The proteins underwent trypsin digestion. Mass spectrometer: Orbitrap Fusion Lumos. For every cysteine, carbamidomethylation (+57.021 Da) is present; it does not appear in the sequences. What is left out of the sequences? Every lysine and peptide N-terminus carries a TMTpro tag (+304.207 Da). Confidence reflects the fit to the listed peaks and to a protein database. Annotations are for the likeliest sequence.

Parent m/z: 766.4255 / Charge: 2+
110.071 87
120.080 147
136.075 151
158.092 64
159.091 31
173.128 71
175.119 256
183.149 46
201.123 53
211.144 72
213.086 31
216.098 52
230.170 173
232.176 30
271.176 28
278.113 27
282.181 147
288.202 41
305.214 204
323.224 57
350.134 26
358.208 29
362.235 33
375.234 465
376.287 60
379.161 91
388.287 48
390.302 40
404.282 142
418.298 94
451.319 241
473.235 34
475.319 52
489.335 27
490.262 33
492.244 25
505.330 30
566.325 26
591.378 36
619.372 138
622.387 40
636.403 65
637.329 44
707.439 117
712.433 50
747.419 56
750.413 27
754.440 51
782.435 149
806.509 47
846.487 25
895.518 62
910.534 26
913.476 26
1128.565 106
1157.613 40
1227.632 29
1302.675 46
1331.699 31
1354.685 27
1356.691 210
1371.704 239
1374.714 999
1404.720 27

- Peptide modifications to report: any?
  No reportable modification.

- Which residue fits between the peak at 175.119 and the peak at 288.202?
  The residue mass of leucine or isoleucine (L/I) is 113.084, which matches the gap of 113.083.

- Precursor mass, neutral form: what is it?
  M = (m/z − 1.00728) × 2 = 1530.836 Da.

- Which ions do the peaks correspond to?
  imm F 120.08, imm Y 136.08, y(1)-NH3 158.09, y(1) 175.12, y(2)-NH3 271.18, y(2) 288.20, intact tag 305.21, int FDS 350.13, y(3)-NH3 358.21, y(3) 375.23, a(1) 376.29, int TNY 379.16, b(1) 404.28, y(4)-NH3 473.24, y(4) 490.26, int TNYI 492.24, b(2) 505.33, a(3) 591.38, b(3) 619.37, y(5) 637.33, y(6) 750.41, a(4) 754.44, b(4) 782.44, b(5) 895.52, y(7) 913.48, y(9) 1128.57, b(7) 1157.61

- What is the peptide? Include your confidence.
  1) VTNYIFDSLR: 0.99

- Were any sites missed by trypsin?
  Count: 0.

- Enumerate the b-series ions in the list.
  b1, b2, b3, b4, b5 and b7.

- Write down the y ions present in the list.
  y1, y2, y3, y4, y5, y6, y7 and y9.